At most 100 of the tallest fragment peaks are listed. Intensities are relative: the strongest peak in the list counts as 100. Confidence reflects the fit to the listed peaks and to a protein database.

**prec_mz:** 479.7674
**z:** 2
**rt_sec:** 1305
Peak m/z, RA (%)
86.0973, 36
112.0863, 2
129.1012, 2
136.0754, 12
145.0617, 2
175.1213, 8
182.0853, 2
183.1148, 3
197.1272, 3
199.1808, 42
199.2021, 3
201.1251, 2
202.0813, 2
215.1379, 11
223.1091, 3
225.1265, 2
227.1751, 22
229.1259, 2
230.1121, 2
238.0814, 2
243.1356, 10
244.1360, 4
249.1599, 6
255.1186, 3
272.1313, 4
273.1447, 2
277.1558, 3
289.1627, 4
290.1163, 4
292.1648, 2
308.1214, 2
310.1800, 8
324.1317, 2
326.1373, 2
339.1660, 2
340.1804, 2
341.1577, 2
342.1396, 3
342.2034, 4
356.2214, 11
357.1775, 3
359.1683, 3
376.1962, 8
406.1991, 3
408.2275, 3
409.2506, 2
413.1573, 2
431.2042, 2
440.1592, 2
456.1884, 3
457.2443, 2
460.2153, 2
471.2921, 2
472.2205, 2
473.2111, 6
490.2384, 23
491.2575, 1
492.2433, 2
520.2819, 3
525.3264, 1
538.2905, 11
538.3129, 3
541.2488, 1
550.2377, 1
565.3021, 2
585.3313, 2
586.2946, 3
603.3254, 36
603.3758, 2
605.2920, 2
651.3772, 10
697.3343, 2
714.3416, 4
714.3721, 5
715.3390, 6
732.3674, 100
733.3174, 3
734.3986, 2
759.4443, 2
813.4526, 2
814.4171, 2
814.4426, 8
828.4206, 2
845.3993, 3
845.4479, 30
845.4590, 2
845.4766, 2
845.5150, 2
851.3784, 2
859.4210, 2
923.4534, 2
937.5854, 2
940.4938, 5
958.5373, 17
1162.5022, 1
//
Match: ILELNSNR (confidence 0.99)
Elemental formula: C40H71N13O14 | Theoretical neutral mass: 957.5243 Da | Mass error: -4.3 ppm | Backbone bonds with an ion: 7 of 7 | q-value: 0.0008 | Order not shown by the fragments: none
Peaks accounted for:
ion	m/z
imm. L/I	86.10
imm. R-NH3	112.09
y1	175.12
a2	199.18
int(NS)	202.08
int(LE-CO)	215.14
int(LE-H2O)	225.13
b2	227.18
int(LE)	243.14
y2-NH3	272.13
y2	289.16
int(ELN-H2O)	339.17
b3	356.22
int(ELN)	357.18
y3-NH3	359.17
y3	376.20
y4-H2O	472.22
y4-NH3	473.21
y4	490.24
y5-NH3	586.29
y5	603.33
y6-NH3	715.34
y6	732.37
y7-NH3	828.42
y7	845.45
prec	958.54

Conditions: Sample origin: Schistosoma haematobium. Recorded for this sample: run type: fraction series; strain: Egyptian strain; extract: OFFGEL fraction, trypsin digest; fraction: 11. Digestion: trypsin. These spectra were measured on TripleTOF 5600.